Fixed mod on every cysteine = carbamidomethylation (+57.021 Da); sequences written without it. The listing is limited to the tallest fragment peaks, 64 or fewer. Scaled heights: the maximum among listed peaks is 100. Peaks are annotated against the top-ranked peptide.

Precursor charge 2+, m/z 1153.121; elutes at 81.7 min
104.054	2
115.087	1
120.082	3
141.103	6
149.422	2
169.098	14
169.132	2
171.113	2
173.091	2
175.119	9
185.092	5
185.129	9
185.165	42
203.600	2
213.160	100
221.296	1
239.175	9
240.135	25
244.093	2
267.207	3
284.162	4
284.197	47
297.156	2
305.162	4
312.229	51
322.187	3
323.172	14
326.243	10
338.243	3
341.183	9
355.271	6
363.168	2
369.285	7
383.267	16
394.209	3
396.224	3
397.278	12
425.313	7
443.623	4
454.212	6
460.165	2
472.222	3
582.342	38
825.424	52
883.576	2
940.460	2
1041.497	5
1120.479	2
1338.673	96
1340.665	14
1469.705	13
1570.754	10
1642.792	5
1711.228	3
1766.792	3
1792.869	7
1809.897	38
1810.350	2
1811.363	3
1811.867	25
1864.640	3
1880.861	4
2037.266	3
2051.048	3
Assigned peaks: y1 175.12, y2 322.19, y4 582.34, y7 825.42, y8 940.46, y9 1041.50, y12 1338.67, y13 1469.71, y14 1570.75, y17 1809.90, b2 213.16, b3 312.23, b4 425.31, y2-NH3 305.16, y17-NH3 1792.87, a2 185.17, int(AP-CO) 141.10, int(AP) 169.10, int(AT) 173.09, int(PS) 185.09, int(IA) 185.13, int(APA) 240.14, int(DAG) 244.09, int(VIA) 284.20, int(LVI) 326.24, int(PAAT) 341.18, int(LVIA) 397.28, int(PAATM) 472.22, Imm-M 104.05, Imm-F 120.08
Top candidate: VLVIAPAATMPSITDAGDFIFR
Reliability: 0.99
Chemical formula: C106H169N25O30S | Explained intensity: 79% | Bonds covered: 13 of 21 | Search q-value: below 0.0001 | Observed mass: 2304.227 Da | Order not fixed by the main ion series: V1-L2, P6-A8, P11-I13, A16-D18, F19-I20

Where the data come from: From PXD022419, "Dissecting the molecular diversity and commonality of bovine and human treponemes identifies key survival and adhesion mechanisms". Cell pellets lysed in SDS/DTT with heating and sonication, FASP digestion with trypsin, desalted; nanoLC on a 50 cm C18 column with a 90 min gradient; Q Exactive data-dependent top-10 HCD. Sample details: material: cell pellet. The digesting enzyme was trypsin. MS/MS acquired on Q Exactive.